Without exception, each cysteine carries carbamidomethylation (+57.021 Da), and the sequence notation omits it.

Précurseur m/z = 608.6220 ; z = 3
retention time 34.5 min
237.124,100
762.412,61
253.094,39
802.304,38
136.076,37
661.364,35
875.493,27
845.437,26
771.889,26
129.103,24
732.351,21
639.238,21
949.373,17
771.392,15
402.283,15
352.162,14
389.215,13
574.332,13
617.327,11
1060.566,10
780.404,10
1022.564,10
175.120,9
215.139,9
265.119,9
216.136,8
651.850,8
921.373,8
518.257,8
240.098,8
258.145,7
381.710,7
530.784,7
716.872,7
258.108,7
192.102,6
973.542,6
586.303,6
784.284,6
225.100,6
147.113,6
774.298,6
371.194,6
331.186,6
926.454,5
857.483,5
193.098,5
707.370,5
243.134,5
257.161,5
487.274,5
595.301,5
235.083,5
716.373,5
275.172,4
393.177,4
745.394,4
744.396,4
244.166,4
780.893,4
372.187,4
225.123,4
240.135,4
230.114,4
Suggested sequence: DHVGDDYFLTSGDKVR
Confidence: very high, 99%
Modifications: none
Formula: C79H118N22O28
Precursor error: -2.4 ppm
Explained intensity: 48%
Cleavages seen: 10 of 15
Taxon: Gibberella zeae
Order taken from the database: D1-H2, G4-D6, G12-D13, K14-V15
Explained peaks: 762.41: y7, 253.09: b2, 802.30: b7, 136.08: Y immonium, 661.36: y6, 875.49: y8, 639.24: b6, 949.37: b8, 402.28: y3, 352.16: b3, 574.33: y5, 1022.56: y9, 175.12: y1, 215.14: internal LT, 921.37: a8, 381.71: y7²⁺, 784.28: b7-H2O, 225.10: a2, 331.19: y6²⁺, 857.48: y8-H2O, 257.16: y2-NH3, 235.08: b2-H2O, 744.40: y7-H2O

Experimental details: The biological material was derived from Fusarium graminearum. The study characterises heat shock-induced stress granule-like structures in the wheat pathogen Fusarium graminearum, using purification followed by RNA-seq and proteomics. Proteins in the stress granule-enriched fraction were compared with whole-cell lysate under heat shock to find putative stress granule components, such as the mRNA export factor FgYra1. Recorded for this sample: extract: stress granule-enriched fraction. Enzymatic digestion was performed using trypsin. The spectra were recorded on Q Exactive.